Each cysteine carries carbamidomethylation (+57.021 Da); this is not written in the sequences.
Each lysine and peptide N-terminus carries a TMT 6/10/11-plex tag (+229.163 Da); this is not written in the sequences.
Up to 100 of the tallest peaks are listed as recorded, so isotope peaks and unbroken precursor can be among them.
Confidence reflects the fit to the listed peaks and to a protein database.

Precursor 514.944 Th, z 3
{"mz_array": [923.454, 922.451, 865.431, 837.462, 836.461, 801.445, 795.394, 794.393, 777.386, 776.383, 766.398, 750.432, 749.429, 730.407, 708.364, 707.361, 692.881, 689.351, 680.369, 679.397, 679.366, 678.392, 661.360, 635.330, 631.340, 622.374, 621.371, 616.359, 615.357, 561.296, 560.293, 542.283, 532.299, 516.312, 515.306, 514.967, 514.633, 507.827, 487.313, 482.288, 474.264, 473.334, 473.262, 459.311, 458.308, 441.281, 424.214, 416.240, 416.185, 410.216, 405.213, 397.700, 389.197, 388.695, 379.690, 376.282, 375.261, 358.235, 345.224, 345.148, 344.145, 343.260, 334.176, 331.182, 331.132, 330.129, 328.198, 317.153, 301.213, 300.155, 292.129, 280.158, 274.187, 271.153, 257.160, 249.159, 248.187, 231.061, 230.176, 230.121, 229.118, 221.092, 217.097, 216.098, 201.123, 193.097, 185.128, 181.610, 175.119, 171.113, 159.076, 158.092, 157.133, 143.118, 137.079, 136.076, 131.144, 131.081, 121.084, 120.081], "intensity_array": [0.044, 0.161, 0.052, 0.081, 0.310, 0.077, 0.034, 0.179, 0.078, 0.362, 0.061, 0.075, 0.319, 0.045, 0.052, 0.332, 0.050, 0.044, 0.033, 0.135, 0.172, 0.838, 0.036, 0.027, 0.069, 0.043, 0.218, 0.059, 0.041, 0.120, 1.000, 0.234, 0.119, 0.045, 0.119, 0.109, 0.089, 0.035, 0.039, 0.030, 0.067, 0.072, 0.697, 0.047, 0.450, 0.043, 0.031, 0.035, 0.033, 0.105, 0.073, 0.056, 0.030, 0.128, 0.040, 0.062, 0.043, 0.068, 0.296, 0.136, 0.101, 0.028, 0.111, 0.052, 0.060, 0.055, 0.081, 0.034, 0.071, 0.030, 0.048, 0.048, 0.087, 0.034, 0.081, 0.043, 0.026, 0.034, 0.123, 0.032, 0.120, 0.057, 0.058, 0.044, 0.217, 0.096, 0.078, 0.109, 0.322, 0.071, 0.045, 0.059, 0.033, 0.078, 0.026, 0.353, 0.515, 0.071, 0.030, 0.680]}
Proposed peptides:
1. AGDSFSAGYLAVR | almost certain, 99%
Elemental formula: C66[13C]4H108N17[15N]O21 | Share of listed intensity explained: 79% | From protein: 2-dehydro-3-deoxygluconokinase (kdgK, P37647) | Position in protein: 262-274 | Species: Escherichia coli | Neutral mass: 1541.810 Da
Marked peaks:
- 560.29: b4+
- 678.39: y6+
- 473.26: b3+
- 120.08: F immonium
- 131.14: reporter ion
- 458.31: y4+
- 776.38: b6-H2O+
- 136.08: Y immonium
- 707.36: b5+
- 175.12: y1+
- 749.43: y7+
- 836.46: y8+
- 345.22: y3+
- 542.28: b4-H2O+
- 621.37: y5+
- 794.39: b6+
- 679.37: a5+
- 922.45: b8+
- 679.40: y6+ isotope
- 561.30: b4+ isotope
- 532.30: a4+
- 334.18: int. GYL
- 410.22: y8-NH3++
- 193.10: int. GY-CO
- 274.19: y2+
- 257.16: y2-NH3+
- 837.46: y8+ isotope
- 328.20: y3-NH3+
- 185.13: int. LA
- 143.12: int. AV-CO
- 777.39: b6-H2O+ isotope
- 750.43: y7+ isotope
- 405.21: int. AGYL
- 301.21: b1+
- 131.08: int. SA-CO
- 171.11: int. AV
- 358.24: b2+
- 474.26: b3+ isotope
- 766.40: a6+
- 158.09: y1-NH3+
- 221.09: int. GY
- 708.36: b5+ isotope
- 865.43: b7+
- 331.18: y6-NH3++
- 292.13: int. AGY
- 459.31: y4+ isotope
- 159.08: int. SA
- 216.10: int. SAG
- 923.45: b8+ isotope
- 689.35: b5-H2O+
- 441.28: y4-NH3+
- 622.37: y5+ isotope
- 661.36: y6-NH3+
- 795.39: b6+ isotope
- 157.13: int. LA-CO
- 680.37: a5+ isotope
- 121.08: F immonium isotope
- 137.08: Y immonium isotope

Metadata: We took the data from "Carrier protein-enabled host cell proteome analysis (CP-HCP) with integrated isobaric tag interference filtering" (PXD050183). The biological source of the sample is Escherichia coli. Conditions of this sample: strain: DH5-alpha; material: cell lysate digest; medium: LB broth. Proteolysis was carried out with trypsin. The mass spectrometer used was Orbitrap Fusion, with HCD as the fragmentation method.